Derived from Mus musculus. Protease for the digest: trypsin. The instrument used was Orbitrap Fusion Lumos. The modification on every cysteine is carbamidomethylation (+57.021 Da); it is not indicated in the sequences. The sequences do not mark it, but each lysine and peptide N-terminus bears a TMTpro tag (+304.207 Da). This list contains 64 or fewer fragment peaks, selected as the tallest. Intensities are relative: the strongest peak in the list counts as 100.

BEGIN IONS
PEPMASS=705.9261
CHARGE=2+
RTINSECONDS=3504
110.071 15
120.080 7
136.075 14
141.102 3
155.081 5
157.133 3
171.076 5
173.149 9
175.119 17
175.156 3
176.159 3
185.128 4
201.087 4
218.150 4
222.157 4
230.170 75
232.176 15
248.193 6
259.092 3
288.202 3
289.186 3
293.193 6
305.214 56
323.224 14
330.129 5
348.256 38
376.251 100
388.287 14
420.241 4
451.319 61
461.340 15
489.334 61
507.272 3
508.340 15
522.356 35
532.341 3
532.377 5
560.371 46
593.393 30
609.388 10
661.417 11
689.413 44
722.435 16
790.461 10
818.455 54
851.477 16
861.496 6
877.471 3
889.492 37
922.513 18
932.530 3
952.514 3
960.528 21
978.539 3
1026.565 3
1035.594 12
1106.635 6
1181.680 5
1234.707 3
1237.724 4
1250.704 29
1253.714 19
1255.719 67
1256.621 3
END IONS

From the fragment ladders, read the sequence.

For precursor m/z 705.9261 and charge 2+: neutral mass 1409.838 Da.

Beginning at water plus a proton (19.018), read the y ions from the C-terminus:
y1 451.319: +432.301 = K(+304.21)
y2 522.356: +71.037 = A
y3 593.393: +71.037 = A
y4 722.435: +129.042 = E
y5 851.477: +129.042 = E
y6 922.513: +71.036 = A
y7 1035.594: +113.081 = L/I
Subtracting the last y ion from MH+: 375.25 = A with the terminal +304.21

Reading from the N-terminal end, the b series starts at a proton (1.007):
b1 376.251: +375.244 = A with the terminal +304.21
b2 489.334: +113.083 = L/I
b3 560.371: +71.037 = A
b4 689.413: +129.042 = E
b5 818.455: +129.042 = E
b6 889.492: +71.037 = A
b7 960.528: +71.036 = A
Difference between MH+ less water and the last b ion: 432.31 = K(+304.21)

Calculated mass 1409.838 Da; matched peptide ALAEEAAK. The masses do not tell L from I, so that choice is not read from the ladders.

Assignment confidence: 0.99
Ion assignments: 451.319 y1; 522.356 y2; 593.393 y3; 722.435 y4; 851.477 y5; 922.513 y6; 1035.594 y7; 376.251 b1; 489.334 b2; 560.371 b3; 689.413 b4; 818.455 b5; 889.492 b6; 960.528 b7; 348.256 a1; 461.340 a2; 532.377 a3; 661.417 a4; 790.461 a5; 861.496 a6; 932.530 a7; 157.133 LA-28 internal; 185.128 LA internal; 201.087 AE internal; 259.092 EE internal; 330.129 AEE internal; 305.214 tag ion